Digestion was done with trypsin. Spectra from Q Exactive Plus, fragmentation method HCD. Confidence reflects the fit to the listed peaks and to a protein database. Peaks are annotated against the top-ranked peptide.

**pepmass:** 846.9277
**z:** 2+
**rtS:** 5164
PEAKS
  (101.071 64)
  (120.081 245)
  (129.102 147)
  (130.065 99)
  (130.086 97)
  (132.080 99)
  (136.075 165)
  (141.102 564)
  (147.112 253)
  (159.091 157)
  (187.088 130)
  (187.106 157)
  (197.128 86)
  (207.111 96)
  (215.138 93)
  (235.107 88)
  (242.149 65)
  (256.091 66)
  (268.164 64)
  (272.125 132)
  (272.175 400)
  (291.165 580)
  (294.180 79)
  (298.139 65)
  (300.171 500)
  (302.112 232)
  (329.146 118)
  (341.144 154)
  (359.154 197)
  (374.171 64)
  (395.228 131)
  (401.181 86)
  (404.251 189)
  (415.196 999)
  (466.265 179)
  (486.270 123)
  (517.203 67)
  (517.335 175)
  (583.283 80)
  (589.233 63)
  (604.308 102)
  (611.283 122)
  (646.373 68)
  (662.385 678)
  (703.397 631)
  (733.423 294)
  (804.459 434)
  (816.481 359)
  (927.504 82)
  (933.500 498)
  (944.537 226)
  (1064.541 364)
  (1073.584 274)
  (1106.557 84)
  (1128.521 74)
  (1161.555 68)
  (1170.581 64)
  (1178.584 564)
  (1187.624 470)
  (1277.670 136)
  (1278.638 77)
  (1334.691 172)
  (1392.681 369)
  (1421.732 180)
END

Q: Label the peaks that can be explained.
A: 101.071 = immonium Q, 120.081 = immonium F, 129.102 = y1-H2O, 130.086 = y1-NH3, 147.112 = y1, 272.125 = b3, 291.165 = y3, 341.144 = b4-H2O, 359.154 = b4, 404.251 = y4, 517.335 = y5, 646.373 = y6, 703.397 = y7, 816.481 = y8, 927.504 = y9-NH3, 944.537 = y9, 1073.584 = y10, 1170.581 = y11-NH3, 1187.624 = y11, 1334.691 = y12, 1421.732 = y13

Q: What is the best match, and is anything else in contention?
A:
1) GDVSFNEQIGELIGSK (prob. 99%)
Likely also present: LWDVNMEAAPVATFK (2+), giving 294.180 = y2, 300.171 = b2, 395.228 = y3, 415.196 = b3, 466.265 = y4, 662.385 = y6, 733.423 = y7, 804.459 = y8, 933.500 = y9, 1064.541 = y10, 1178.584 = y11, 1392.681 = y13